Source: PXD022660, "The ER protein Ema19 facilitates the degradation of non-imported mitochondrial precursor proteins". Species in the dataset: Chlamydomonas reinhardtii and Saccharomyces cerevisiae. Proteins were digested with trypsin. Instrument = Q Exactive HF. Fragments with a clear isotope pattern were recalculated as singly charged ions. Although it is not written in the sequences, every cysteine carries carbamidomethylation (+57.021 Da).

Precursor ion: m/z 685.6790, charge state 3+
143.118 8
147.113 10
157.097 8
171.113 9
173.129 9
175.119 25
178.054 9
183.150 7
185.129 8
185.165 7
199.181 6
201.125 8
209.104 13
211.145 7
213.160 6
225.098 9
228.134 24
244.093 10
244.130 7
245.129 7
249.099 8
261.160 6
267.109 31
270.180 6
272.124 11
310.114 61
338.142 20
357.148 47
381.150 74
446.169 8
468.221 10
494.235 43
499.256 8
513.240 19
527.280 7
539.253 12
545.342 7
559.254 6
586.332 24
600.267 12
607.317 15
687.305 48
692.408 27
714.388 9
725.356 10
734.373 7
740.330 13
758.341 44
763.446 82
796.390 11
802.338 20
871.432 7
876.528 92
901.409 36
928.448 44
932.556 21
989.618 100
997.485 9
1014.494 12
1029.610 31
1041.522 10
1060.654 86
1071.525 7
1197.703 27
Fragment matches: 228.134 b2, 244.093 int. AGD, 244.130 int. SGV, 272.124 int. GDV, 357.148 y3, 446.169 int. NEMA, 513.240 y5, 559.254 b5, 600.267 y6, 687.305 b7, 740.330 y8-H2O, 758.341 y8, 802.338 b8, 871.432 y9, 901.409 b9, 928.448 y10, 1014.494 b10, 1041.522 y11
What it could be:
1. INEMAAGDVLLGLASSGVHSN (99%)
PTMs: none
Molecular formula: C86H143N25O31S
Matched intensity: 27%
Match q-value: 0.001
Organism: Saccharomyces cerevisiae
Observed mass: 2054.015 Da